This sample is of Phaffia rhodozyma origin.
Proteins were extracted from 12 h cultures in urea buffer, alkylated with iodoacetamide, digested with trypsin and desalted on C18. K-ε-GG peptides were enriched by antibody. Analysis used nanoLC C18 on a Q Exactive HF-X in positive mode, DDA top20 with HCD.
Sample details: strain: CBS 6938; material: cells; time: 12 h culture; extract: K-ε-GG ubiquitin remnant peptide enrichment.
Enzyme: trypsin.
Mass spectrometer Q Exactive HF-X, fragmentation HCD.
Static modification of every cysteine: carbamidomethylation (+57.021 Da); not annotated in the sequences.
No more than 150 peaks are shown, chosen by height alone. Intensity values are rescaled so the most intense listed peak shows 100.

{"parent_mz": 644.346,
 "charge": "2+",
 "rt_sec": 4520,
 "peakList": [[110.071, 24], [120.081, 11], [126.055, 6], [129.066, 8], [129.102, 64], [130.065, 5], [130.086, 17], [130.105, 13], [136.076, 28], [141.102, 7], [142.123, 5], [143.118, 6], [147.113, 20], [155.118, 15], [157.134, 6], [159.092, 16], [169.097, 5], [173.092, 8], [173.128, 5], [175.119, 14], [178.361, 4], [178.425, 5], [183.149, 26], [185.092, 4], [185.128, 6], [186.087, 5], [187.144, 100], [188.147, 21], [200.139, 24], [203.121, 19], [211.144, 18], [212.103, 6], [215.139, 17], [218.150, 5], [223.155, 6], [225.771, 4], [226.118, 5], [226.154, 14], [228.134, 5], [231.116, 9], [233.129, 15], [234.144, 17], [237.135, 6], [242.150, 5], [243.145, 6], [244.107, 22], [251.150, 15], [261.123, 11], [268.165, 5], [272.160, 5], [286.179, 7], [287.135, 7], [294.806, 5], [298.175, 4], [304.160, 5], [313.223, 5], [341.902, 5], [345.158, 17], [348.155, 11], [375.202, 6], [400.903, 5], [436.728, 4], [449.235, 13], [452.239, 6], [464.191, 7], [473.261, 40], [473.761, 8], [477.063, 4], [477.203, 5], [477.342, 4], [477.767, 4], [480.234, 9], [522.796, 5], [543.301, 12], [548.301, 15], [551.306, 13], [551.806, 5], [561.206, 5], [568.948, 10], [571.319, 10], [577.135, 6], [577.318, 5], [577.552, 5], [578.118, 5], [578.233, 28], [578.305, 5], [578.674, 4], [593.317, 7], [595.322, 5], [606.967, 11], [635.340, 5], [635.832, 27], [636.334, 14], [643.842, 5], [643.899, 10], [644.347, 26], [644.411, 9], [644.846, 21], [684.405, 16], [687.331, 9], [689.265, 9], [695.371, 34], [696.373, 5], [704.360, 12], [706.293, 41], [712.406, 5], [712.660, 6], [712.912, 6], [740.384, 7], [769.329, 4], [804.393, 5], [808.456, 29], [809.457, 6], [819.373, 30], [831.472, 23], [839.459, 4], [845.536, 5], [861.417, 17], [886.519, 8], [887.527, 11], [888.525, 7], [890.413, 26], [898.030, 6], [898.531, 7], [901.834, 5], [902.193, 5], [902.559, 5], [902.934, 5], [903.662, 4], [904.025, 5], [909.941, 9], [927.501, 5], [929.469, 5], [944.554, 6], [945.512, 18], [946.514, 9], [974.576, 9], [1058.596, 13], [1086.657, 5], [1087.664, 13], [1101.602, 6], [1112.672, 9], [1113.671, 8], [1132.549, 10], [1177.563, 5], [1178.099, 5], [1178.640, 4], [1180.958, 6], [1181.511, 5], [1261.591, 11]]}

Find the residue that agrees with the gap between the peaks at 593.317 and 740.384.
The observed gap, 147.067, agrees with the residue mass of phenylalanine (F), 147.068.

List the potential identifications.
1) WGVHLFVGGTSK (99%)

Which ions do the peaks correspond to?
m/z 110.071: imm. H
m/z 120.081: imm. F
m/z 129.102: y1-18
m/z 130.086: y1-17
m/z 130.105: y1-18 isotope
m/z 147.113: y1
m/z 159.092: imm. W
m/z 234.144: y2
m/z 244.107: b2
m/z 449.235: y5
m/z 452.239: a4
m/z 473.261: y9^2+
m/z 473.761: y9^2+ isotope
m/z 480.234: b4
m/z 522.796: y10^2+
m/z 548.301: y6
m/z 551.306: y11^2+
m/z 551.806: y11^2+ isotope
m/z 593.317: b5
m/z 635.340: precursor-18^2+
m/z 635.832: precursor-17^2+
m/z 636.334: precursor-17^2+ isotope
m/z 644.347: precursor^2+
m/z 644.846: precursor^2+ isotope
m/z 695.371: y7
m/z 696.373: y7 isotope
m/z 740.384: b6
m/z 808.456: y8
m/z 809.457: y8 isotope
m/z 839.459: b7
m/z 927.501: y9-18
m/z 945.512: y9
m/z 946.514: y9 isotope
m/z 1101.602: y11